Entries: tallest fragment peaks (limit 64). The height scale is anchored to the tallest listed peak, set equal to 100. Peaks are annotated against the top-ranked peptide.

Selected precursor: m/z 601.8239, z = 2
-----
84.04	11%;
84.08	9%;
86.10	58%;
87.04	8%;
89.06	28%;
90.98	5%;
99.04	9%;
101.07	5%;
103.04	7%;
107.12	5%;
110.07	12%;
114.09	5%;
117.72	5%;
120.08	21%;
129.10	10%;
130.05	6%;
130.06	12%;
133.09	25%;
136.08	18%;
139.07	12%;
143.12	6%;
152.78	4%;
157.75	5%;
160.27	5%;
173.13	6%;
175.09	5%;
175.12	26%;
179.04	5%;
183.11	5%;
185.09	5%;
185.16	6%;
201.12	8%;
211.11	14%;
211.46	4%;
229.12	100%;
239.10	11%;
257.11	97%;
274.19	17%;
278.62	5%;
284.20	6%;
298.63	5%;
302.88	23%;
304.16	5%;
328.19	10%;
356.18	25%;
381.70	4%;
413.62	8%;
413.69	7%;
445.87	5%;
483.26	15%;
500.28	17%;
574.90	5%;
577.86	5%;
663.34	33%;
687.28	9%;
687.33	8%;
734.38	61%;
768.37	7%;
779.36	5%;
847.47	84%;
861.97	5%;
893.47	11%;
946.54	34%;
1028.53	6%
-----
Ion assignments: 84.04 = immonium E-H2O, 86.10 = immonium L/I, 130.05 = a1+, 136.08 = immonium Y, 175.12 = y1+, 229.12 = a2+, 239.10 = b2-H2O+, 257.11 = b2+, 274.19 = y2+, 284.20 = internal VLA, 328.19 = a3+, 356.18 = b3+, 483.26 = y4-NH3+, 500.28 = y4+, 663.34 = y5+, 734.38 = y6+, 847.47 = y7+, 946.54 = y8+, 1028.53 = b9+
Interpretation: [Acetyl]-DVVLAYPEVR 80%

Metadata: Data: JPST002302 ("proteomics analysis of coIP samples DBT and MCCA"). Source species: Mus musculus. Proteolysis: trypsin. Setup: Q Exactive, HCD.